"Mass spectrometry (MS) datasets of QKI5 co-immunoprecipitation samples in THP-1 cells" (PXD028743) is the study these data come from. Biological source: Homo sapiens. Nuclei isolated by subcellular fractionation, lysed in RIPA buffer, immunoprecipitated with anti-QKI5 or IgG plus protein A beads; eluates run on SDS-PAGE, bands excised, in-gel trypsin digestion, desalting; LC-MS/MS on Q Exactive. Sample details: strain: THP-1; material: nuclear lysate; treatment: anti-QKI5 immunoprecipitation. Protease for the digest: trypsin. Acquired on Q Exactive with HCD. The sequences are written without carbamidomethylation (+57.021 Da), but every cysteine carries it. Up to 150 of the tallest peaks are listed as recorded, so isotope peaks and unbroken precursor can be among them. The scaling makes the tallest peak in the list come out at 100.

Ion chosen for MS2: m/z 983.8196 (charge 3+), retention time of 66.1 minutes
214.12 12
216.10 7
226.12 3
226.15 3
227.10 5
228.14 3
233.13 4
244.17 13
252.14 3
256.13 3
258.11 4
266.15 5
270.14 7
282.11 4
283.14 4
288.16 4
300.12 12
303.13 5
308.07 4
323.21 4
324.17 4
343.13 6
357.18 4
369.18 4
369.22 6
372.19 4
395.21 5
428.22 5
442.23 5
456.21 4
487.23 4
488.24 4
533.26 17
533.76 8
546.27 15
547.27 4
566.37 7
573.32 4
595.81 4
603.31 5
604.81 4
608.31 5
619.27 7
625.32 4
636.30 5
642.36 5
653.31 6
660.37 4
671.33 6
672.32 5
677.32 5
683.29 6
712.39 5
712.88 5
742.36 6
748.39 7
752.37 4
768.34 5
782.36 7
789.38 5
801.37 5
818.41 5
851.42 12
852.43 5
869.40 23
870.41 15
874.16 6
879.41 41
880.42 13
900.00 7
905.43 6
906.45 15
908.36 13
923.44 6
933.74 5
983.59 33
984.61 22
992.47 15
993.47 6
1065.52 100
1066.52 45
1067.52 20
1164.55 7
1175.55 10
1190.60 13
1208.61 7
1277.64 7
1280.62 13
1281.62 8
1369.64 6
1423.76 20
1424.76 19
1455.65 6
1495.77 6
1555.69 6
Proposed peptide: QSSGLYSLSSVVSVTSSSQPVTCNVAHPA
Certainty: 99%
Could also be: none in contention
Mods: only the fixed ones | Monoisotopic mass: 2948.4186 Da | Precursor mass error: +6.2 ppm | Matched intensity: 45% | Cleavage: one end was not made by the enzyme
Fragment ions:
| m/z | ion |
|---|---|
| 214.12 | internal NV |
| 216.10 | b2 |
| 226.12 | internal QP |
| 270.14 | internal SLS-H2O |
| 288.16 | internal SLS |
| 303.13 | b3 |
| 324.17 | y3 |
| 343.13 | b4-NH3 |
| 395.21 | y4 |
| 456.21 | b5-NH3 |
| 533.26 | y10(2+) |
| 533.76 | y10(2+)+i |
| 608.31 | y6 |
| 619.27 | b6-NH3 |
| 636.30 | b6 |
| 768.34 | y7 |
| 818.41 | b8-H2O |
| 869.40 | y8 |
| 905.43 | b9-H2O |
| 923.44 | b9 |
| 992.47 | b10-H2O |
| 993.47 | b10-H2O+i |
| 1065.52 | y10 |
| 1066.52 | y10+i |
| 1067.52 | y10+2i |
| 1175.55 | y11-H2O |
| 1190.60 | b12-H2O |
| 1208.61 | b12 |
| 1277.64 | b13-H2O |
| 1280.62 | y12 |
| 1281.62 | y12+i |
| 1495.77 | b15 |
| 1555.69 | y15 |